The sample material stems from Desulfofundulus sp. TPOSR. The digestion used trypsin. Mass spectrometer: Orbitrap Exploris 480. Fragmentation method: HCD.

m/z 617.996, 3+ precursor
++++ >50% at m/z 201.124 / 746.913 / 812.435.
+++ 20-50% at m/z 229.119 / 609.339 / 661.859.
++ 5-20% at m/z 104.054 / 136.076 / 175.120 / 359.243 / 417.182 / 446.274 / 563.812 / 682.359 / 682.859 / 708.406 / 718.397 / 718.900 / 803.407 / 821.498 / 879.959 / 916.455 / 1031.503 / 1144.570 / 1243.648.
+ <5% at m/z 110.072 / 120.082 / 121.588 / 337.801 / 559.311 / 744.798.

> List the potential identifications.
  DLMGITREDLVYSIAR	secure

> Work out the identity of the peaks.
104.054 is M immonium, 136.076 is Y immonium, 175.120 is y1, 201.124 is a2, 229.119 is b2, 359.243 is y3, 417.182 is b4, 446.274 is y4, 609.339 is y5, 661.859 is y11^2, 708.406 is y6, 718.397 is y12^2, 718.900 is y12^2 M+1, 746.913 is y13^2, 812.435 is y14^2, 821.498 is y7, 916.455 is b8, 1144.570 is b10, 1243.648 is b11

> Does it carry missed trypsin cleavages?
Count: 1. Location: after R7.

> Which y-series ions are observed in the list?
y1, y3, y4, y5, y6, y7, y11, y12, y13 and y14.